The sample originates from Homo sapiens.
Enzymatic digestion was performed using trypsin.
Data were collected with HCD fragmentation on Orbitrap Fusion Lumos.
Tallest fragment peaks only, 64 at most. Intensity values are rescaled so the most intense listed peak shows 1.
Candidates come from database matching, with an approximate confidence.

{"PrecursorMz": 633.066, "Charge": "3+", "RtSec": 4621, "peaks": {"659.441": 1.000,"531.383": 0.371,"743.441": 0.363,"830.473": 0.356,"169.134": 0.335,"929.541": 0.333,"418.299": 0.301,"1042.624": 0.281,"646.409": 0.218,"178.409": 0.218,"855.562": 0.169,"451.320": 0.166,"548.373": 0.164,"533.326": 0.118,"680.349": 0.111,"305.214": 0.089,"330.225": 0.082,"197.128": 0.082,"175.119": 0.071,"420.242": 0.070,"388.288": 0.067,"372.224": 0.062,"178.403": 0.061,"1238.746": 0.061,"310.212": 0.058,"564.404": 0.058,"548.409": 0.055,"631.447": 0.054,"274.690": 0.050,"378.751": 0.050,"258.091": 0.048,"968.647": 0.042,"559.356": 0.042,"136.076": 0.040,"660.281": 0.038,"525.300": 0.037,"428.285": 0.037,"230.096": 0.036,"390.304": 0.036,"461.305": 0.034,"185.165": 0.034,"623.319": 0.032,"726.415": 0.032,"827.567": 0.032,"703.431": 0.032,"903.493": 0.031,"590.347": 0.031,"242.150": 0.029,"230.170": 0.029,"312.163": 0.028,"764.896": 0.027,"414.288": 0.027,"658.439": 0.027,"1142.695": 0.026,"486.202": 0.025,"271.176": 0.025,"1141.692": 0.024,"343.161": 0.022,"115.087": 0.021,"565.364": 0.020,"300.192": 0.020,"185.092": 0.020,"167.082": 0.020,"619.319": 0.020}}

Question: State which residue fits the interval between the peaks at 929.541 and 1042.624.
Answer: It works out to 113.083, which fits leucine or isoleucine (L/I) (residue mass 113.084).

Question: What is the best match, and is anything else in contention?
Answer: [+304.2071]-LLQPVIVSPSGTILR (firm)

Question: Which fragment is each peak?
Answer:
- 167.082: int. SP-H2O
- 169.134: int. PV-CO
- 175.119: y1
- 185.092: int. SP
- 197.128: int. PV
- 242.150: int. LQ
- 271.176: y2-NH3
- 300.192: int. IVS
- 305.214: intact tag
- 310.212: int. PVI
- 343.161: int. PSGT
- 372.224: y7(2+)
- 390.304: a1
- 418.299: b1
- 531.383: b2
- 559.356: y5
- 631.447: a3
- 659.441: b3
- 726.415: y7-NH3
- 743.441: y7
- 827.567: a5
- 830.473: y8
- 855.562: b5
- 929.541: y9
- 968.647: b6
- 1042.624: y10
- 1141.692: y11
- 1142.695: y11 M+1
- 1238.746: y12

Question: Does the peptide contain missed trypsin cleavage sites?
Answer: None.

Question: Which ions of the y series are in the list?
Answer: y1, y5, y7, y8, y9, y10, y11 and y12.